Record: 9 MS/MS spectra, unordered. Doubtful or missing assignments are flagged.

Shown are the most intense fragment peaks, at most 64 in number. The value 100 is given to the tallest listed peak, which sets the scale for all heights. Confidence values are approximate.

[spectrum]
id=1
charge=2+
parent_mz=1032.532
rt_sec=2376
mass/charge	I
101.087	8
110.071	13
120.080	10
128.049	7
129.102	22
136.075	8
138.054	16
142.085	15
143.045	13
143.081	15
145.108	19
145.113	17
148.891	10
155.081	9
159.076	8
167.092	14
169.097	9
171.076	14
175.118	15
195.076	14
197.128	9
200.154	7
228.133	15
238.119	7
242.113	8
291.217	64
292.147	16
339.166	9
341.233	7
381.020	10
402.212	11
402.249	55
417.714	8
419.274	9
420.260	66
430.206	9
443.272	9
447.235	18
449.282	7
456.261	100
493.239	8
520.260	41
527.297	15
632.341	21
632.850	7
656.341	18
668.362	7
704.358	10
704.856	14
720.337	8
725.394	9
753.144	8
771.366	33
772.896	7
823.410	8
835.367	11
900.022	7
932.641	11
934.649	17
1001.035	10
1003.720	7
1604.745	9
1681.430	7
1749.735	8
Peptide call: [+144.1021]-M[+15.9949]LDAEDIVGTARPDEK[+144.1021]
Probability: 90%
Share of listed intensity explained: 45%; Taxon: Homo sapiens
Fragment assignments: 291.217 -> y1 | 292.147 -> b1 | 341.233 -> b2-CH4SO | 402.249 -> y2-H2O | 420.260 -> y2 | 456.261 -> b3-CH4SO | 520.260 -> b3 | 527.297 -> b4-CH4SO | 632.341 -> y4 | 656.341 -> b5-CH4SO | 720.337 -> b5 | 771.366 -> b6-CH4SO | 835.367 -> b6

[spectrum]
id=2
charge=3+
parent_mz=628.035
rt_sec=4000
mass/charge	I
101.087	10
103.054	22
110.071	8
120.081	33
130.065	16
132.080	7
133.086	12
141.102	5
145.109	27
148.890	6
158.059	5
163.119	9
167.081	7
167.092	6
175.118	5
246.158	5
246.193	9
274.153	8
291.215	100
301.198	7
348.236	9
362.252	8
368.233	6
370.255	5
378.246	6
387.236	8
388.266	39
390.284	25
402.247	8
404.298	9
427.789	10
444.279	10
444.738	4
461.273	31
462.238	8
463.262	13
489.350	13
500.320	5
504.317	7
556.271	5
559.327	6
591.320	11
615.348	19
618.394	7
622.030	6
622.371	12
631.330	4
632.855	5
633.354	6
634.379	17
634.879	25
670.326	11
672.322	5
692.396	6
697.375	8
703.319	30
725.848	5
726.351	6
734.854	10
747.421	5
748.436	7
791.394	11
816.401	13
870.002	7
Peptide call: [+144.1021]-EILDK[+144.1021]FTEEVVK[+144.1021]
Probability: 99%
Share of listed intensity explained: 44%; Taxon: Homo sapiens
Fragment assignments: 120.081 -> Imm-F | 145.109 -> whole tag | 246.158 -> a1 | 274.153 -> b1 | 291.215 -> y1 | 387.236 -> b2 | 390.284 -> y2 | 444.279 -> b5++ | 489.350 -> y3 | 500.320 -> b3 | 559.327 -> b7-H2O++ | 615.348 -> b4 | 618.394 -> y4 | 622.030 -> precursor-H2O+++ | 632.855 -> b8++ | 633.354 -> b8++ M+1 | 634.379 -> y8++ | 634.879 -> y8++ M+1 | 697.375 -> b9++ | 748.436 -> y10++

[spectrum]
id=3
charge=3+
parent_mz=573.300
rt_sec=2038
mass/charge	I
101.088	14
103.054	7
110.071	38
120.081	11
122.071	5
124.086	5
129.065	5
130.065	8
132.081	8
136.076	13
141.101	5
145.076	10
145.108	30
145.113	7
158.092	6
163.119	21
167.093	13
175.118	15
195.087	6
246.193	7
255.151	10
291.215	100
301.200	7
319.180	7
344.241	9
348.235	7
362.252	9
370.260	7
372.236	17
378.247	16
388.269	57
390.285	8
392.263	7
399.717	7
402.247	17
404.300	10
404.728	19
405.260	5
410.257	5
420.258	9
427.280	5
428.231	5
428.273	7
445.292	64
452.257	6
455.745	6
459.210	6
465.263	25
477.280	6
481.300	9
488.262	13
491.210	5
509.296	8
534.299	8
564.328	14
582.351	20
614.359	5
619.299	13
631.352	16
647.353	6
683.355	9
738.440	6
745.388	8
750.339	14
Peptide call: [+144.1021]-AGTNMMMVGVHGPK[+144.1021]
Probability: 99%
Share of listed intensity explained: 40%; Taxon: Homo sapiens
Fragment assignments: 110.071 -> Imm-H | 291.215 -> y1 | 370.260 -> y2-H2O | 388.269 -> y2 | 427.280 -> y3-H2O | 445.292 -> y3 | 488.262 -> b4 | 582.351 -> y4 | 619.299 -> b5 | 738.440 -> y6 | 750.339 -> b6

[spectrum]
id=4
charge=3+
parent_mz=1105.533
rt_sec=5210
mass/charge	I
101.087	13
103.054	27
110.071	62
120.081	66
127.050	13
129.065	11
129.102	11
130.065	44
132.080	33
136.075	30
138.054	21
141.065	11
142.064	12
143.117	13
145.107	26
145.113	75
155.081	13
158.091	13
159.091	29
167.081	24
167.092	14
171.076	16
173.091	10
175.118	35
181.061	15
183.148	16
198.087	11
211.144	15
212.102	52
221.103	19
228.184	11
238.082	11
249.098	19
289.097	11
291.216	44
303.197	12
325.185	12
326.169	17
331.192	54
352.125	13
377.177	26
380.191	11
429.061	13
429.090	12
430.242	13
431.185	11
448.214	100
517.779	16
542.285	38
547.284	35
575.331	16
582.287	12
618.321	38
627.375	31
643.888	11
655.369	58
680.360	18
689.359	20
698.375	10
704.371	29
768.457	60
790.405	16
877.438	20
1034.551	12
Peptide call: [+144.1021]-WPNLIHEPLDQGNC[+57.0215]AGSWAFSTAAVASDR
Probability: 99%
Share of listed intensity explained: 62%; Taxon: Homo sapiens
Fragment assignments: 110.071 -> Imm-H | 120.081 -> Imm-F | 129.065 -> int AG | 155.081 -> int TA-H2O | 158.091 -> y1-NH3 | 159.091 -> Imm-W | 173.091 -> int TA | 175.118 -> y1 | 183.148 -> int PL-CO | 211.144 -> int PL | 212.102 -> int PN | 289.097 -> int C[+57.0215]AG | 303.197 -> a1 | 325.185 -> int PNL | 326.169 -> int PLD | 331.192 -> b1 | 377.177 -> y3 | 380.191 -> int IHE | 431.185 -> y4-NH3 | 448.214 -> y4 | 517.779 -> b7++ | 542.285 -> b3 | 547.284 -> y5 | 575.331 -> int PNLIH | 618.321 -> y6 | 627.375 -> a4 | 655.369 -> b4 | 680.360 -> b10++ | 689.359 -> y7 | 704.371 -> int PNLIHE | 768.457 -> b5 | 790.405 -> y8 | 877.438 -> y9 | 1034.551 -> b7

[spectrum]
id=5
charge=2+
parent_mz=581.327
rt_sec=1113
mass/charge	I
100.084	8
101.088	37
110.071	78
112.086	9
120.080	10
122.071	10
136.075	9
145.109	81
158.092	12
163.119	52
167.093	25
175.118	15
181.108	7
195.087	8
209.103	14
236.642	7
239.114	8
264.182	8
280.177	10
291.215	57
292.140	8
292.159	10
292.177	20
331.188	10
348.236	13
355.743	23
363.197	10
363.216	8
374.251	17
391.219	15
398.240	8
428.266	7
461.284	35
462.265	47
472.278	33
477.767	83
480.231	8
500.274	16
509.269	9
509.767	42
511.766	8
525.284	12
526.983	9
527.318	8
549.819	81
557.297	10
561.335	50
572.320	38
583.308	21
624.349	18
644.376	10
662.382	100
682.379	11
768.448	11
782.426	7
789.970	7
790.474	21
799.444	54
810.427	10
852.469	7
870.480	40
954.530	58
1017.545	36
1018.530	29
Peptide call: [+144.1021]-FAHTVVTSR
Probability: 99%
Share of listed intensity explained: 44%; Taxon: Homo sapiens
Fragment assignments: 110.071 -> Imm-H | 112.086 -> Imm-R-NH3 | 120.080 -> Imm-F | 145.109 -> whole tag | 158.092 -> y1-NH3 | 175.118 -> y1 | 181.108 -> int AH-CO | 209.103 -> int AH | 239.114 -> int HT | 264.182 -> a1 | 292.159 -> b4-H2O++ | 292.177 -> b1 | 363.197 -> y3 | 363.216 -> b2 | 391.219 -> y7-H2O++ | 462.265 -> y4 | 472.278 -> a3 | 500.274 -> b3 | 561.335 -> y5 | 572.320 -> precursor-H2O++ | 583.308 -> b4-H2O | 644.376 -> y6-H2O | 662.382 -> y6 | 682.379 -> b5-H2O | 852.469 -> y8-H2O | 870.480 -> y8

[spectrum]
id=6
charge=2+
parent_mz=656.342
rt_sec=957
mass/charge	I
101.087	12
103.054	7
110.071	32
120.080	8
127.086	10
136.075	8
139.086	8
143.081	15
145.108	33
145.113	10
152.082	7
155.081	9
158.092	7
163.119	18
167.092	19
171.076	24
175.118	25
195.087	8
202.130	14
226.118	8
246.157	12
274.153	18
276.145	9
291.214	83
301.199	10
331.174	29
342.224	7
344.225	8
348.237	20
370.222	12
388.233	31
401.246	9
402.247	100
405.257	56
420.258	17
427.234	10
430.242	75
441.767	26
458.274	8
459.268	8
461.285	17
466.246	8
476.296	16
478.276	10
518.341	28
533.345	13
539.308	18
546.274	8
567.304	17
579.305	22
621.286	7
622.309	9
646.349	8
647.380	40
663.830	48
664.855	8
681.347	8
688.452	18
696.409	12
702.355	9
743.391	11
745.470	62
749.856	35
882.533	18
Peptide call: unknown

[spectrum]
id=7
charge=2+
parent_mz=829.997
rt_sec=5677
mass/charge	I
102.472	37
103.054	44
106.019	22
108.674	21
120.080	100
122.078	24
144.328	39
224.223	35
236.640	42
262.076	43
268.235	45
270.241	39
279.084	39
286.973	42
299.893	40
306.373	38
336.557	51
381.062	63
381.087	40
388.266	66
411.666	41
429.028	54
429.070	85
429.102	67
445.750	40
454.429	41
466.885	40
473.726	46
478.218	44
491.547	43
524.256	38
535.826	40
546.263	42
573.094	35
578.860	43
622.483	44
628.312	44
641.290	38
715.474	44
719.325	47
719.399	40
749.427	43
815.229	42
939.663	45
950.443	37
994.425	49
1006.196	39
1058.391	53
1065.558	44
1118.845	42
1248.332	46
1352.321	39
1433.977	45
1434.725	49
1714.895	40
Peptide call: no reliable match

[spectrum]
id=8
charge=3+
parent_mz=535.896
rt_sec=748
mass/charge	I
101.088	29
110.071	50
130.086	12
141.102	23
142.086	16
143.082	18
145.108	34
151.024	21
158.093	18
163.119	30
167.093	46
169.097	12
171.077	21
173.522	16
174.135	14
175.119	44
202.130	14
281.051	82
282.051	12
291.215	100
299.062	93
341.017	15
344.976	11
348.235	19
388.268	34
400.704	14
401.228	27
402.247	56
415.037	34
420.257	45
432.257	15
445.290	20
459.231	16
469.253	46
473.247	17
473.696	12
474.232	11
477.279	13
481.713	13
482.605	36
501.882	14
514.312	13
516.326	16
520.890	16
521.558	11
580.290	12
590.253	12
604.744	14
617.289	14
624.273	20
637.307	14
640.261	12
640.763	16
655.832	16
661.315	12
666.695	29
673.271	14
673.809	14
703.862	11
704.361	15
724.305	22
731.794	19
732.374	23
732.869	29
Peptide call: no reliable match

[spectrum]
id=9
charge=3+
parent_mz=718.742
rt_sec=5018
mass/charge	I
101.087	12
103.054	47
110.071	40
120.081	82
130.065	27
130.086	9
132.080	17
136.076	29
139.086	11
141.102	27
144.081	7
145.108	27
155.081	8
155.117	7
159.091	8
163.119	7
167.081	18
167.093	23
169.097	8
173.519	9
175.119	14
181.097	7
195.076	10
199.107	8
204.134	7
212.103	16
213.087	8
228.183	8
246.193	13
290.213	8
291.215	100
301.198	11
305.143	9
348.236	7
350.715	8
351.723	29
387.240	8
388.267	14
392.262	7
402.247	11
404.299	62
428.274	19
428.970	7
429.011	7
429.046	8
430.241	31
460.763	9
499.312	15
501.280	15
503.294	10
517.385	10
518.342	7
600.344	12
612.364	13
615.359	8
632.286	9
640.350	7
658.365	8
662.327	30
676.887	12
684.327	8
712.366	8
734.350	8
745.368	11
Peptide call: no reliable match

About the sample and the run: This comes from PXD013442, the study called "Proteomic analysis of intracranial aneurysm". The biological source of the sample is Homo sapiens. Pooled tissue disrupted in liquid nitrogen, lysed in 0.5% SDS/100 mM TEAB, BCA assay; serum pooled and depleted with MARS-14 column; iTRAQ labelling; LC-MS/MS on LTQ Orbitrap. Conditions of this sample: material: brain vessel tissue; groups in itraq mix: control and three intracranial aneurysm subgroups (pooled). Proteolysis: trypsin. Fragmentation: HCD; instrument: LTQ Orbitrap.